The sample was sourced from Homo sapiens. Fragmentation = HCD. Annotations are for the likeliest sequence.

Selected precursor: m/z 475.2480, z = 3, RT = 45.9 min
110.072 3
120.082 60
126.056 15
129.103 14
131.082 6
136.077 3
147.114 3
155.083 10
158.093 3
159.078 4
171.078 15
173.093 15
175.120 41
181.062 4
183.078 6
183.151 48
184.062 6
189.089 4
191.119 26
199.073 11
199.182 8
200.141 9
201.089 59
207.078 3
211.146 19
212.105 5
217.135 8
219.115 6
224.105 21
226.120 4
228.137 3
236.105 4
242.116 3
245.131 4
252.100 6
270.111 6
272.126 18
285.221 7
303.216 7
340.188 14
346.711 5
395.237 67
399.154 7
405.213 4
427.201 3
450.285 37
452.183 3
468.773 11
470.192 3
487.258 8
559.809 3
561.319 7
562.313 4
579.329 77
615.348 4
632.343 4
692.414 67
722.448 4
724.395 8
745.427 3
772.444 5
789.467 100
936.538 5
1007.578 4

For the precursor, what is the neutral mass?
That works out to 1422.722 Da: (m/z − 1.00728) × 3.

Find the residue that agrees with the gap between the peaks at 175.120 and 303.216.
Gap 128.096: lysine (K), residue mass 128.095.

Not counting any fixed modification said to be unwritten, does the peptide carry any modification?
No, none.

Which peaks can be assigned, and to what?
  175.120 y1
  303.216 y2
  450.285 y3
  579.329 y4
  692.414 y5
  346.711 y5^2+
  789.467 y6
  395.237 y6^2+
  936.538 y7
  468.773 y7^2+
  1007.578 y8
  158.093 y1-NH3
  217.135 y3-NH3^2+
  561.319 y4-H2O
  772.444 y6-NH3
  559.809 y9-H2O^2+
  199.073 b2-H2O
  270.111 b3-H2O
  399.154 b4-H2O
  470.192 b5-H2O
  189.089 a2
  131.082 SA-CO internal
  159.078 SA internal
  173.093 AE-CO internal
  183.078 AE-H2O internal
  183.151 PL-CO internal
  191.119 AF-CO internal
  201.089 AE internal
  211.146 PL internal
  219.115 AF internal
  245.131 FP internal
  272.126 AEA internal
  340.188 PLE internal
  405.213 EFK internal
  487.258 FPLE internal
  120.082 imm. F

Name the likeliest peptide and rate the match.
ESAEAFPLEFKR (0.99)

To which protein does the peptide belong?
Pro-opiomelanocortin (POMC, P01189), residues 167 to 178.

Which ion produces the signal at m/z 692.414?
m/z: 692.414 | Ion: y5 | Description: the last 5 residues (LEFKR), charge 1+

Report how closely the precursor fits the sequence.
The theoretical m/z is 475.2454, which gives an error of +5.5 ppm.

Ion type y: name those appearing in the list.
y1, y2, y3, y4, y5, y6, y7 and y8.